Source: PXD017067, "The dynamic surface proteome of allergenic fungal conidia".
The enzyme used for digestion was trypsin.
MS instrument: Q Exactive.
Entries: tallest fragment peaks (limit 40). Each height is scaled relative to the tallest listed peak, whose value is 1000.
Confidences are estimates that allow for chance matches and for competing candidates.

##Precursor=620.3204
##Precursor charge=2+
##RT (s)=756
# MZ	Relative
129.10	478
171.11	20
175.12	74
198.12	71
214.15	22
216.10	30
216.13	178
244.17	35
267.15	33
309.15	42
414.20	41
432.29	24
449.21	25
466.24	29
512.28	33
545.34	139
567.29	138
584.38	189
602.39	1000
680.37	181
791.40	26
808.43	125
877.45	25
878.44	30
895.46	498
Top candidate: [Acetyl]-SSKSQLTYGAR - secure
PTMs: acetylation on the N-terminus | Elemental formula: C52H86N16O19 | Monoisotopic mass: 1238.6255 Da | Bond coverage: 7 of 10 | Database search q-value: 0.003 | From protein: Orotidine 5'-phosphate decarboxylase (pyrG, O13410) | Stretches of unproven order: S1-S2, Y8-A10
Explained peaks:
895.46: y(8)
680.37: y(6)
567.29: y(5)
808.43: y(7)
175.12: y(1)
414.20: b(4)-H2O
512.28: y(9)++
878.44: y(8)-NH3
466.24: y(4)
791.40: y(7)-NH3
449.21: y(4)-NH3
877.45: y(8)-H2O